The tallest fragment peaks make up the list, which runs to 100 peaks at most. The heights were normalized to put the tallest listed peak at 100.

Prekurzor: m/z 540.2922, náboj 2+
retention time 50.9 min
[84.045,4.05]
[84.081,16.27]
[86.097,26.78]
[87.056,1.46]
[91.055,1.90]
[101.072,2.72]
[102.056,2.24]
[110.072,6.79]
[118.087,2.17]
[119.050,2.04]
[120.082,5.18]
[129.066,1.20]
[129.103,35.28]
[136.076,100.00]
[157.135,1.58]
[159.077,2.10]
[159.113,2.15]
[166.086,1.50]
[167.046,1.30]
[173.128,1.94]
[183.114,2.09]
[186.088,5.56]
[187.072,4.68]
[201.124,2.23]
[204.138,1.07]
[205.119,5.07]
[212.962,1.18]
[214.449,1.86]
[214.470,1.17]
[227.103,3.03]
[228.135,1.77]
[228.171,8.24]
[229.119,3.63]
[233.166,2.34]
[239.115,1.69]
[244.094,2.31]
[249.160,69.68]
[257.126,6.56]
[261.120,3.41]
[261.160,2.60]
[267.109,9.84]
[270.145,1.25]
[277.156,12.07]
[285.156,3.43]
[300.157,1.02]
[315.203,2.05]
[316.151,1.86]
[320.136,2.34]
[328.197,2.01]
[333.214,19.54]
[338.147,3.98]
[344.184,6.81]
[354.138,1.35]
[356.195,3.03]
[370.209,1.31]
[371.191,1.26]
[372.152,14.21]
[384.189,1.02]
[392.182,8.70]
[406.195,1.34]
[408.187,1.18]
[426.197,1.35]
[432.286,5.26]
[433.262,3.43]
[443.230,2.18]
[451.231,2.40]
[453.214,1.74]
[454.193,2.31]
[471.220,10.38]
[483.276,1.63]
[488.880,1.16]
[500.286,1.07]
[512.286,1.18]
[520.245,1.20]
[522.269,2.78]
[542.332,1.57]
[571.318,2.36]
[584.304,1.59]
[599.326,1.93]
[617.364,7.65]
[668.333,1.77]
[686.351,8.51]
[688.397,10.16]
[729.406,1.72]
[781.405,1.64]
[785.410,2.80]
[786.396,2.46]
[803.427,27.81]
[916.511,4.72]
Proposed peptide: YLDAGQVKSV
Probability correct: 99%
Competing matches: -
Mods: none
Formula: C48H78N12O16
Monoisotopic mass: 1078.5659 Da
Precursor error: +3.7 ppm
Matched intensity: 70%
Cleavages seen: 9 of 9
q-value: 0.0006
Protein's organism: Homo sapiens
Peak identities:
y1 118.087
y2 205.119
y3 333.214
y4 432.286
y6 617.364
y7 688.397
y8 803.427
y9 916.511
b2 277.156
b3 392.182
b5 520.245
y3-H2O 315.203
y5-H2O 542.332
y8-H2O 785.410
y8-NH3 786.396
a2 249.160
int. AG 129.066
int. DA-CO 159.077
int. GQ 186.088
int. DA 187.072
int. LD-CO 201.124
int. QV 228.135
int. VK 228.171
int. LD 229.119
int. DAG 244.094
int. AGQ 257.126
int. GQV 285.156
int. LDA 300.157
int. AGQV 356.195
int. DAGQ 372.152
imm(Q-NH3) 84.045
imm(K-NH3) 84.081
imm(L/I) 86.097
imm(Q) 101.072
imm(Y) 136.076

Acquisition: The biological material was derived from Homo sapiens. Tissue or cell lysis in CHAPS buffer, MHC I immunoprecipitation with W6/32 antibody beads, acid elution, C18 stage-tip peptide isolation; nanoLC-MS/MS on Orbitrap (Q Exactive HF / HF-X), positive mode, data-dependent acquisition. Experimental condition: extract: MHC class I immunoprecipitated peptides. Measurement was carried out with no protease digestion.